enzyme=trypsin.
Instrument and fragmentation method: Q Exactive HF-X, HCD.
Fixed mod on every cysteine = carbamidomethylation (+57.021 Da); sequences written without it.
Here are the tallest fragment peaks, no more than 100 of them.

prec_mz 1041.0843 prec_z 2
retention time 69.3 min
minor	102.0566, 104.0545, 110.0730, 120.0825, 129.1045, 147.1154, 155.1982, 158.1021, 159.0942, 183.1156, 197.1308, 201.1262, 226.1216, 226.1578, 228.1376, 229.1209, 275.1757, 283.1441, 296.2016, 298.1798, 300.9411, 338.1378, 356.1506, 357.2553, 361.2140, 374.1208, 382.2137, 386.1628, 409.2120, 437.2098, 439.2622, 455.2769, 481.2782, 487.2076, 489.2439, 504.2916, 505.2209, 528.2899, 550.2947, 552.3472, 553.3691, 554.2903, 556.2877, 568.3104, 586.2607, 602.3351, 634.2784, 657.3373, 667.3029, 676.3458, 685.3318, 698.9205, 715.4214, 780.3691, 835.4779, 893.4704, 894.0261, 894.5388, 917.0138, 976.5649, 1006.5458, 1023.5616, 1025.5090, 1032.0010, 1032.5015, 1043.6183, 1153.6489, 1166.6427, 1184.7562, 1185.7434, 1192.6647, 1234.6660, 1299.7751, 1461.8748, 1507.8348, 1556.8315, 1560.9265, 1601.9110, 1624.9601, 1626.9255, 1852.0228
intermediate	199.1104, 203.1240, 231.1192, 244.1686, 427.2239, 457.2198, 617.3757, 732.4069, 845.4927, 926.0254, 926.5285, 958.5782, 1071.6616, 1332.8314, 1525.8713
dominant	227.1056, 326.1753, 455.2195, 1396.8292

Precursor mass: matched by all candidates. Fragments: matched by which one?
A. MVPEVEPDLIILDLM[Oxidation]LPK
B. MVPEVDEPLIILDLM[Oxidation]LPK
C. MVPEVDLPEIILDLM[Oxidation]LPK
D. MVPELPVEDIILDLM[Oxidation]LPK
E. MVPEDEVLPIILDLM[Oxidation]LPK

The answer is A, MVPEVEPDLIILDLM[Oxidation]LPK. Matched b and y fragment ions: 18 for A, 14 for B, 14 for C, 12 for D and 12 for E.

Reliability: 99%
Fragment matches: 102.06 [immonium E], 104.05 [immonium M], 129.10 [y(1)-H2O], 147.12 [y(1)], 203.12 [a(2)], 226.16 [y(2)-H2O], 231.12 [b(2)], 244.17 [y(2)], 326.18 [int(VPE)], 357.26 [y(3)], 439.26 [int(PDLI)], 455.22 [int(PEVE)], 457.22 [b(4)], 489.24 [int(LDLM[Oxidation])], 504.29 [y(4)], 528.29 [a(5)], 552.35 [int(PDLII)], 556.29 [b(5)], 617.38 [y(5)], 657.34 [a(6)], 667.30 [int(PEVEPD)], 685.33 [b(6)], 698.92 [y(12)^2], 732.41 [y(6)], 845.49 [y(7)], 894.03 [y(16)-CH4SO^2], 917.01 [y(16)-H2O^2], 926.03 [y(16)^2], 926.53 [y(16)^2 isotope], 958.58 [y(8)], 1071.66 [y(9)], 1184.76 [y(10)], 1299.78 [y(11)], 1332.83 [y(12)-CH4SO], 1396.83 [y(12)], 1461.87 [y(13)-CH4SO], 1525.87 [y(13)]